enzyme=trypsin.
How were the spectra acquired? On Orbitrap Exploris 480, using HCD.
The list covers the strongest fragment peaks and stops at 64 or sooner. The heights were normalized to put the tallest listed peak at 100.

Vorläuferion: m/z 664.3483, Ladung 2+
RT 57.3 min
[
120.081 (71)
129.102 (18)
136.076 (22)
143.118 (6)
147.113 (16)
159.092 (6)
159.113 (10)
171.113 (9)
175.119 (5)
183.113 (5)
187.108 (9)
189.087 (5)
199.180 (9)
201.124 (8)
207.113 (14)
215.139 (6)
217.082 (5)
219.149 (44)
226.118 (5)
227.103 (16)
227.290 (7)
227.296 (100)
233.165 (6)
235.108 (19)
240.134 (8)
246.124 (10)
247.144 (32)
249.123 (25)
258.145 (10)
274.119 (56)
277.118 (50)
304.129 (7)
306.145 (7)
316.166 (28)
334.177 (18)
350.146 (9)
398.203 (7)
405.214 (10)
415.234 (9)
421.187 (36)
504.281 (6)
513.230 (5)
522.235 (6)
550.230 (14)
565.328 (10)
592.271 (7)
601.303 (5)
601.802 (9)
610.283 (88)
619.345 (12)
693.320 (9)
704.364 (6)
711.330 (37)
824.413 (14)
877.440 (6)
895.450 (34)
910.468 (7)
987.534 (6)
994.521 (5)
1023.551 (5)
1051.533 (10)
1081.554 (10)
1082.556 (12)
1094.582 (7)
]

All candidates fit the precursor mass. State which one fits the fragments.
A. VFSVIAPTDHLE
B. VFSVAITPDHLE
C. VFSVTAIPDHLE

B, sequence VFSVAITPDHLE.

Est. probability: 99%
Interpreted peaks:
120.081: F immonium
219.149: a2
240.134: int. SVA-H2O
247.144: b2
258.145: int. SVA
316.166: b3-H2O
334.177: b3
350.146: int. PDH
398.203: y3
405.214: int. FSVA
415.234: b4-H2O
504.281: b5
513.230: y4
592.271: y5-H2O
610.283: y5
693.320: y6-H2O
711.330: y6
824.413: y7
877.440: y8-H2O
895.450: y8
994.521: y9
1081.554: y10
1082.556: y10 isotope